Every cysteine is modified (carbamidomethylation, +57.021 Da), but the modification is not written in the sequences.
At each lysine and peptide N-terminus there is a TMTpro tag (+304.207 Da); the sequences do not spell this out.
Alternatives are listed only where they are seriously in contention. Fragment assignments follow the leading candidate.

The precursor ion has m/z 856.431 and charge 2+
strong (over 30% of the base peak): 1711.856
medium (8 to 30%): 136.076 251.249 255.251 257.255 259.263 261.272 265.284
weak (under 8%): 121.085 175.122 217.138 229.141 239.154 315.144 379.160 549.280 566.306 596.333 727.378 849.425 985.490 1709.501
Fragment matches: 136.076 (immonium Y) | 175.122 (y1) | 549.280 (y4-NH3) | 566.306 (y4) | 596.333 (b2) | 727.378 (b3) | 985.490 (y8) | 1711.856 (precursor)
Peptide call: YQMGAYQPFFR (confidence 85%) or other (confidence 15%)
Formula: C75[13C]7H115N17[15N]2O19S | Monoisotopic mass: 1710.8513 Da | Intensity explained: 46% | Backbone bonds with an ion: 4 of 10 | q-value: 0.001 | Peptide ends: one end was not made by the enzyme | Order not fixed by the main ion series: Y1-Q2, G4-Q7, P8-F10

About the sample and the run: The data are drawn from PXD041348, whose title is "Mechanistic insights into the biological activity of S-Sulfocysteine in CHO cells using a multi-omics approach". Taxon: Cricetulus griseus. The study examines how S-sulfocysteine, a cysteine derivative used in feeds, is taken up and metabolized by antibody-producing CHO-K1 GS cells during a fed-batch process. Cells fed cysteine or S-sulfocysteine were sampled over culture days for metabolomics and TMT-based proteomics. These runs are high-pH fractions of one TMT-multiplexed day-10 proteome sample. Experimental condition: run type: fraction series; strain: CHO-K1 GS; material: cells; extract: tryptic peptides, high pH reversed-phase fraction; fraction: fraction 4. Protein digestion was performed with trypsin. MS/MS acquired on timsTOF Pro.